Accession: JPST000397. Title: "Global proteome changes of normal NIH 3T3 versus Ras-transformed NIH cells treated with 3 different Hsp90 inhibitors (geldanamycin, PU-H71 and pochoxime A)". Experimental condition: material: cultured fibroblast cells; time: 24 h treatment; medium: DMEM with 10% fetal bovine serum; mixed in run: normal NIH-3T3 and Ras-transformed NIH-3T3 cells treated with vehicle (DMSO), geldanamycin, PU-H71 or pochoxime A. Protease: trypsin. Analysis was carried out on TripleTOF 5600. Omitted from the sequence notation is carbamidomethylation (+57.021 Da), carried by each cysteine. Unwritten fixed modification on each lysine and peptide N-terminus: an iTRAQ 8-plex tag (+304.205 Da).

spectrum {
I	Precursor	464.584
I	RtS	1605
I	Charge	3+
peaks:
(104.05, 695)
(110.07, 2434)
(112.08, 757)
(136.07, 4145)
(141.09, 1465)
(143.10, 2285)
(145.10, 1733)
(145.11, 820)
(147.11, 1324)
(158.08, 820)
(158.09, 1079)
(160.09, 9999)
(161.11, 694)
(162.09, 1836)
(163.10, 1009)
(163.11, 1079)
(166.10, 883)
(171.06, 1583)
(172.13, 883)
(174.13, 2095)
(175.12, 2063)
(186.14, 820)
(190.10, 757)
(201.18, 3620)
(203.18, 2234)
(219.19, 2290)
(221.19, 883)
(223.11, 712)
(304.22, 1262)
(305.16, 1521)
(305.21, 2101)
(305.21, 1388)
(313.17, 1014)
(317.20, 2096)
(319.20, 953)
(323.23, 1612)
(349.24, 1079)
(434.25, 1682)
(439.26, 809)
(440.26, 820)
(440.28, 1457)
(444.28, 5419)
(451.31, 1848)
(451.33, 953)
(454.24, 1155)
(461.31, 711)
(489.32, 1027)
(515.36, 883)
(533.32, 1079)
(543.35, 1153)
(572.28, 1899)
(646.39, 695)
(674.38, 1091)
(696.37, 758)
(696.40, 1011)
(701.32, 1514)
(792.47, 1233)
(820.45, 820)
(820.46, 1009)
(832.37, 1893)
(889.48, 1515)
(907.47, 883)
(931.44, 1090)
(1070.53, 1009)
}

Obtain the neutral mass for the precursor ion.
A neutral mass of 1390.730 Da follows from (m/z − 1.00728) × 3.

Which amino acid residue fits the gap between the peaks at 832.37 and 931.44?
Subtraction gives 99.07, which matches the residue mass of valine (V) (99.07).

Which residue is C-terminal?
Arginine [R].

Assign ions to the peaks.
104.05 -> imm(M), 136.07 -> imm(Y), 158.09 -> y1-NH3, 175.12 -> y1, 305.16 -> y2-NH3, 305.21 -> intact tag, 454.24 -> b5^2, 461.31 -> b1, 543.35 -> b2-NH3, 572.28 -> y4, 696.37 -> p^2, 701.32 -> y5, 792.47 -> a4, 820.46 -> b4, 832.37 -> y6, 889.48 -> b5-H2O, 931.44 -> y7

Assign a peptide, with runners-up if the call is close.
RVMESYFR
P(correct): 0.99

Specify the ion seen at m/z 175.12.
m/z 175.12 is y1: the last residue (R), charge 1+.